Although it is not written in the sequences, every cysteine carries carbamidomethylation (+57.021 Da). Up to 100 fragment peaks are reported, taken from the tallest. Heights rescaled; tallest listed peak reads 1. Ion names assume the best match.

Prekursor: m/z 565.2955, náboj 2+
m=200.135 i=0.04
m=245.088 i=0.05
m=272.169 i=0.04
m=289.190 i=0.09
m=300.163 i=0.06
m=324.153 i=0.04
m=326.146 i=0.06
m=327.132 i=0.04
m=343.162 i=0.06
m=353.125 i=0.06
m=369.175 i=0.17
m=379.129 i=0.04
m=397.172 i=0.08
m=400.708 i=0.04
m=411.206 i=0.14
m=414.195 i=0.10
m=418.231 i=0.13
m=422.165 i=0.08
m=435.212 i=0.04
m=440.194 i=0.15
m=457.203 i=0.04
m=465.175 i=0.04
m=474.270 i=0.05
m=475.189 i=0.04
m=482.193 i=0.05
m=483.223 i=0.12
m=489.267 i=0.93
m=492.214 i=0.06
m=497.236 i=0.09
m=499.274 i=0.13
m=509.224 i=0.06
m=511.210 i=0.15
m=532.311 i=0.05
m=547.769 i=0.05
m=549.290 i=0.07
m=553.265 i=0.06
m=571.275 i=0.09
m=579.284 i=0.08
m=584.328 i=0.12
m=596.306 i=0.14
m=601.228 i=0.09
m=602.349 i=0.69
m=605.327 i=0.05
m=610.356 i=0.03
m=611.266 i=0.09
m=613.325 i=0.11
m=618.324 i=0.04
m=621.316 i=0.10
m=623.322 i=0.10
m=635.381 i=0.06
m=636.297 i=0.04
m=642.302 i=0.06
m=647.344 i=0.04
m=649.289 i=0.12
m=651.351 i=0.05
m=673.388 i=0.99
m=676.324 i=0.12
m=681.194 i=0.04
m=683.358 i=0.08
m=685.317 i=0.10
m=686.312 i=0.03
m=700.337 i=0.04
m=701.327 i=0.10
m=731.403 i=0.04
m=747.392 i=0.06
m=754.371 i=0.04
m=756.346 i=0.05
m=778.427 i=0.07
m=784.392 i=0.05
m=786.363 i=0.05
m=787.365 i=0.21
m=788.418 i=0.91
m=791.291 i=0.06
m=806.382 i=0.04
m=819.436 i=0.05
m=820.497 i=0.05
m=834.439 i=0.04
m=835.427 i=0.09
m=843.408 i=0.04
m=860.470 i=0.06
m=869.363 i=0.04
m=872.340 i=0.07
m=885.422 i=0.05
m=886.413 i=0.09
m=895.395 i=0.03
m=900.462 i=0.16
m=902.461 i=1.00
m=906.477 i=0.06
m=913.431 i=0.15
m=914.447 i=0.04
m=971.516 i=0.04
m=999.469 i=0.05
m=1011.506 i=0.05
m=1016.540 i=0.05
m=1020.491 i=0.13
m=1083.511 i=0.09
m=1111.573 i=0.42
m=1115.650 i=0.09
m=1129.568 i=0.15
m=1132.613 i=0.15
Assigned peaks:
289.190: y3 +AAK
418.231: y4 +E
489.267: y5 +A
602.349: y6 +I
673.388: y7 +A
788.418: y8 +D
902.461: y9 +N
457.203: b5
885.422: y9-NH3
499.274: y10-H2O 2+
511.210: b6-NH3
623.322: b7-H2O
343.162: int LND
Ranked matches:
1. GGLNDAIAEAAK (prob. 99%)
Formula: C47H80N14O18
Precursor error: -0.9 ppm
Explained intensity: 44%
Bonds covered: 7 of 11
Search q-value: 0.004
Observed mass: 1128.576 Da

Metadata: Origin (species): Flavobacterium johnsoniae. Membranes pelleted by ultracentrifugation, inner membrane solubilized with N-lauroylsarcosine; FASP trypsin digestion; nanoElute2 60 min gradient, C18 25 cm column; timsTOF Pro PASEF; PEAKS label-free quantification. Digestion enzyme: trypsin. These spectra were measured on timsTOF Pro.